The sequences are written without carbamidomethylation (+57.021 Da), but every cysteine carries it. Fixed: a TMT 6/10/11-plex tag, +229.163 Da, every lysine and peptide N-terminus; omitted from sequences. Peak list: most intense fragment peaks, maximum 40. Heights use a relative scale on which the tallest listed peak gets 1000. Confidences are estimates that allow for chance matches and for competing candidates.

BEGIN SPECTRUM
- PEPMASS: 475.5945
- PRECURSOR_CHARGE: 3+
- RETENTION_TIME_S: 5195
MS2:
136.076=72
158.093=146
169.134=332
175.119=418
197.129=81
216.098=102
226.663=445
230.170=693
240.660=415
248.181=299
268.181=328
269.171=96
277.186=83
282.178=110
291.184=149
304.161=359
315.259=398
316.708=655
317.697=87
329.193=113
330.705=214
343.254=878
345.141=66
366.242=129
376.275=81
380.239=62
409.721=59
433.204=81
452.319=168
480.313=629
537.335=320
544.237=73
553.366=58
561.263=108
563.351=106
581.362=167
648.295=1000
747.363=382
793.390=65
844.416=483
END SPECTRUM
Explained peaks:
175.119	y1
304.161	y2
433.204	y3
561.263	y4
648.295	y5
747.363	y6
844.416	y7
343.254	b1
480.313	b2
240.660	b2²⁺
581.362	b3
291.184	b3²⁺
158.093	y1-NH3
544.237	y4-NH3
563.351	b3-H2O
282.178	b3-H2O²⁺
330.705	b4-H2O²⁺
380.239	b5-H2O²⁺
315.259	a1
452.319	a2
553.366	a3
169.134	internal PV-CO
197.129	internal PV
216.098	internal SQ
345.141	internal SQE
230.170	tag ion
Best candidate: IHTPVSQEER
Conf.: 99%
Elemental formula: C58[13C]4H102N17[15N]O20
Calculated monoisotopic mass: 1423.7622 Da
Precursor mass error: -0.4 ppm
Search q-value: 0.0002
Organism: Homo sapiens

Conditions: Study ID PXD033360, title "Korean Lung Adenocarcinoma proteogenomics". Organism of origin: Homo sapiens. Experimental condition: material: lung tissue; clinical group: never-smoker lung adenocarcinoma without EGFR or ALK alteration; extract: tryptic peptides, high-pH reversed-phase fraction, global proteome; fraction: 9. The proteins were cleaved with trypsin. How were the spectra acquired? On Q Exactive, using HCD.